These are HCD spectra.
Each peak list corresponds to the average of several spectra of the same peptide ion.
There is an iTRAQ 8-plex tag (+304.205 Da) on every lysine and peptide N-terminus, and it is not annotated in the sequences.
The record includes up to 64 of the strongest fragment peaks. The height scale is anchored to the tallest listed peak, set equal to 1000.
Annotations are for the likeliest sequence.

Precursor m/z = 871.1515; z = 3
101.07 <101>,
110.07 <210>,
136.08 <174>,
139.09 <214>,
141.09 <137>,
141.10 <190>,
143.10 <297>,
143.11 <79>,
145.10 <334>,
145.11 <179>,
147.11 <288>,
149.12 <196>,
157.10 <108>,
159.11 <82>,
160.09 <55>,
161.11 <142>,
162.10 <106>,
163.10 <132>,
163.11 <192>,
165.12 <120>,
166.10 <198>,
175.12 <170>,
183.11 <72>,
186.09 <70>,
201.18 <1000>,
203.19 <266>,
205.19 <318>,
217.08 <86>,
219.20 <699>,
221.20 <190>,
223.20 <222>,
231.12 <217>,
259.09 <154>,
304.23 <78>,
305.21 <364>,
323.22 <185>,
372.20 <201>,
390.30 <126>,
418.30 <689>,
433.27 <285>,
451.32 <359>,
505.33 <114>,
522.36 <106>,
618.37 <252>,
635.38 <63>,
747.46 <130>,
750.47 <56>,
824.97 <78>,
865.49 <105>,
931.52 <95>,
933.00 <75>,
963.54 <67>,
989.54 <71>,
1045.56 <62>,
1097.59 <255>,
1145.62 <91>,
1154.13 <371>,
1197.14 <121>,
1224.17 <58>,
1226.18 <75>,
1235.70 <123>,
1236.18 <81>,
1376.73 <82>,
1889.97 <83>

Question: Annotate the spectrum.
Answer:
y1: 451.32
y2: 522.36
y4: 750.47
y5: 865.49
y8++: 618.37
y12++: 824.97
y14++: 933.00
y15++: 989.54
y17++: 1097.59
b1: 418.30
b2: 505.33
b4: 747.46
b6: 963.54
b10: 1376.73
b16++: 1045.56
a1: 390.30
Imm-Q: 101.07
cleaved tag: 305.21

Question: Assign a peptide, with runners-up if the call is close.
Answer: ISELSEGQIDTLRDEVAK (very high, 99%)

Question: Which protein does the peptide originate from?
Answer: Small ribosomal subunit protein uS13 (rpsM, P0A7S9), residues 45 to 62.

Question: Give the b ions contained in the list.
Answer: b1, b2, b4, b6, b10 and b16.